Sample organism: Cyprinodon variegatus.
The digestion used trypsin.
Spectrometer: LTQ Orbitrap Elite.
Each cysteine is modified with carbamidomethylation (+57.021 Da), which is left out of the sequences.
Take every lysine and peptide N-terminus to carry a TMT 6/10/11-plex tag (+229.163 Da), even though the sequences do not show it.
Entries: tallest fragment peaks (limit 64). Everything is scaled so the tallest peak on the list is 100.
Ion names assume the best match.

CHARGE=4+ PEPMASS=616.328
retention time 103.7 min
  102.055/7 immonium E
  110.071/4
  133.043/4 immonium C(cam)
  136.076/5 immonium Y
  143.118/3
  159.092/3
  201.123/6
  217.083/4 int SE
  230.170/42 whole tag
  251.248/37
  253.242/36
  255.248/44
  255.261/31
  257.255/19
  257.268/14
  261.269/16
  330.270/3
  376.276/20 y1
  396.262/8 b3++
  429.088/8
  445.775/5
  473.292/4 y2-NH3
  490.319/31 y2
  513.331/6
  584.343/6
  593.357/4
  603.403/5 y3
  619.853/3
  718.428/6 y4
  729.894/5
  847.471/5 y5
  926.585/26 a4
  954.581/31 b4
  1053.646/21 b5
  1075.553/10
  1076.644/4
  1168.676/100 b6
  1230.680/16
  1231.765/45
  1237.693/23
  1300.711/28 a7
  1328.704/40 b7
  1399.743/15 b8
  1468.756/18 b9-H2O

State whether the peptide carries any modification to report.
The answer is no.

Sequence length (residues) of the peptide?
The peptide has 15 residues.

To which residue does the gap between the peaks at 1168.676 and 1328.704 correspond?
The gap equals 160.028 and corresponds to cysteine (C) with carbamidomethylation, which has a residue mass of 160.031.

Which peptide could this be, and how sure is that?
KFGYVDCASEEDLNK
ID confidence: 99%

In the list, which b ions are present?
b3, b4, b5, b6, b7 and b8.

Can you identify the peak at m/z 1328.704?
mz=1328.704; ion=b7; description=the first 7 residues (KFGYVDC), charge 1+

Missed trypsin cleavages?
Missed cleavages: 1; C-terminal to K1.